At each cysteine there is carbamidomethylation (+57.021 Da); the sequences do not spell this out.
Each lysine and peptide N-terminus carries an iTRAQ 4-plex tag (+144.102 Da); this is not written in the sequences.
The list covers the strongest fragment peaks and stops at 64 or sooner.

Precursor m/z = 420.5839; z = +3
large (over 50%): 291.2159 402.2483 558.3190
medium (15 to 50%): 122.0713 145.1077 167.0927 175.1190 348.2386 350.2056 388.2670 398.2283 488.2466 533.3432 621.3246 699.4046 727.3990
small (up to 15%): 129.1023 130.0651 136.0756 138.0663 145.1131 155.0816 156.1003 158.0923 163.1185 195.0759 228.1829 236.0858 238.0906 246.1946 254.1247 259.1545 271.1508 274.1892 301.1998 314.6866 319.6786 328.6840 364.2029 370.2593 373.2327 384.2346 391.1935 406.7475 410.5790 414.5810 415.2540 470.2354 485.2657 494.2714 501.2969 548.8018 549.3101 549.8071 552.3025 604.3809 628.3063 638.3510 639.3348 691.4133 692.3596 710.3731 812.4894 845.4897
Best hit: NRPGSALEK - secure
Modifications: only the fixed ones | Precursor error: +4.9 ppm | Share of listed intensity explained: 47% | Backbone bonds with an ion: 6 of 8 | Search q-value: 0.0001 | Protein match: Cytochrome b-c1 complex subunit 1, mitochondrial (UQCRC1, P31930) | Location: 103-111 | Organism: Homo sapiens | Stretches of unproven order: P3-G4, L7-E8
What each peak is: 291.2159 [y1] | 402.2483 [y2-H2O] | 533.3432 [y3] | 398.2283 [b2-NH3] | 727.3990 [b6] | 699.4046 [a6] | 485.2657 [b8^2] | 639.3348 [b5-NH3] | 364.2029 [b6^2] | 414.5810 [precursor-H2O^3] | 604.3809 [y4] | 710.3731 [b6-NH3] | 638.3510 [b5-H2O] | 552.3025 [b4-NH3] | 328.6840 [b5^2] | 415.2540 [b2] | 501.2969 [y8^2] | 259.1545 [b1] | 155.0816 [int PG] | 845.4897 [y7] | 274.1892 [y1-NH3] | 319.6786 [b5-H2O^2] | 691.4133 [y5]

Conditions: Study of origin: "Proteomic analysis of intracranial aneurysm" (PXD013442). The specimen is from Homo sapiens. Pooled tissue disrupted in liquid nitrogen, lysed in 0.5% SDS/100 mM TEAB, BCA assay; serum pooled and depleted with MARS-14 column; iTRAQ labelling; LC-MS/MS on LTQ Orbitrap. Sample details: material: brain vessel tissue; groups in itraq mix: control and three intracranial aneurysm subgroups (pooled). Protease: trypsin. Instrument: LTQ Orbitrap (fragmentation by HCD).